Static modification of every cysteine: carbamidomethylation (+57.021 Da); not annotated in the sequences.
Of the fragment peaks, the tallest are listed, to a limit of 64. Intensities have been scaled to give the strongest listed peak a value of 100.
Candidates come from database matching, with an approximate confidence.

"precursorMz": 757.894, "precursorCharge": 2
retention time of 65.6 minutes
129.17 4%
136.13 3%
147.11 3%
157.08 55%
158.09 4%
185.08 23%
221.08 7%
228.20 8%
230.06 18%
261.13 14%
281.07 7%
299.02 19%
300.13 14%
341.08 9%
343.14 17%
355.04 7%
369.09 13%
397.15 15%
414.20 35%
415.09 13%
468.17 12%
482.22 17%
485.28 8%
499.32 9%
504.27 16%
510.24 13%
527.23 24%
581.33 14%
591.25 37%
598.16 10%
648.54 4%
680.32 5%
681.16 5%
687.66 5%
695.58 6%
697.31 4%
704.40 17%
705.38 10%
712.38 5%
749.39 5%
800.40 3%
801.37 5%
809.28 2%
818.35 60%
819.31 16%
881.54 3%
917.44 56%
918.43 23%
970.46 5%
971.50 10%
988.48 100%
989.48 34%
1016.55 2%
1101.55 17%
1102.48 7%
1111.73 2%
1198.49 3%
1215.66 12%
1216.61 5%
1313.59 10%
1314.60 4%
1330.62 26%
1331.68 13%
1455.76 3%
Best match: unknown

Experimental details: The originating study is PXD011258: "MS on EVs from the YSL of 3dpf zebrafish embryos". organism=Danio rerio. Sample details: material: extracellular vesicles. Digestion was done with trypsin. Note that the data were acquired on LTQ Orbitrap with HCD fragmentation. MS2 resolution: low (0.5 m/z tolerance).